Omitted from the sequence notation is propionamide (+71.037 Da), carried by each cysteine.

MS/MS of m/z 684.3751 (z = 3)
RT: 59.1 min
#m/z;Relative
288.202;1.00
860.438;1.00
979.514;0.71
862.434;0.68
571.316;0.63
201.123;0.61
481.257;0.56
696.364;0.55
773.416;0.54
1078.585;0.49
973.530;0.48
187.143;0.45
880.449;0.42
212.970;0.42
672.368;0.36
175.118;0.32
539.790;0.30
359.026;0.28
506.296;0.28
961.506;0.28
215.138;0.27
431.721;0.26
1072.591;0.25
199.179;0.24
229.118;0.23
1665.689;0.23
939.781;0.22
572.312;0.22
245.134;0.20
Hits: {"HLISSASPSVVLSTTPADLR": 0.99}
Mods: none
Elemental formula: C89H151N25O30
Theoretical neutral mass: 2050.1059 Da
Mass error: -1.2 ppm
Protein match: C2 calcium dependent domain containing 2 (C2CD2, A0AAA9SD03)
Protein positions: 218-237
Residues the ladder does not order: H1-S7, P8-S9, P16-D18
Interpreted peaks:
- y1 +R, 175.118
- y2 +L, 288.202
- y5 +PAD, 571.316
- y6 +T, 672.368
- y7 +T, 773.416
- y8 +S, 860.438
- y9 +L, 973.530
- y10 +V, 1072.591
- b7, 696.364
- b9 +PS, 880.449
- b10 +V, 979.514
- b11 +V, 1078.585
- b11 2+, 539.790
- b9-H2O, 862.434
- b9-H2O 2+, 431.721
- b10-H2O, 961.506
- b10-H2O 2+, 481.257
- internal IS, 201.123
- internal DL, 229.118

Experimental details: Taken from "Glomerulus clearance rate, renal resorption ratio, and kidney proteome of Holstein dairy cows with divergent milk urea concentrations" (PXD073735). Sample organism: Bos taurus. Experimental condition: strain: German Holstein; material: kidney cortex and medulla; medium: total mixed ration, 15% crude protein. The digesting enzyme was trypsin. Which instrument? Q Exactive HF.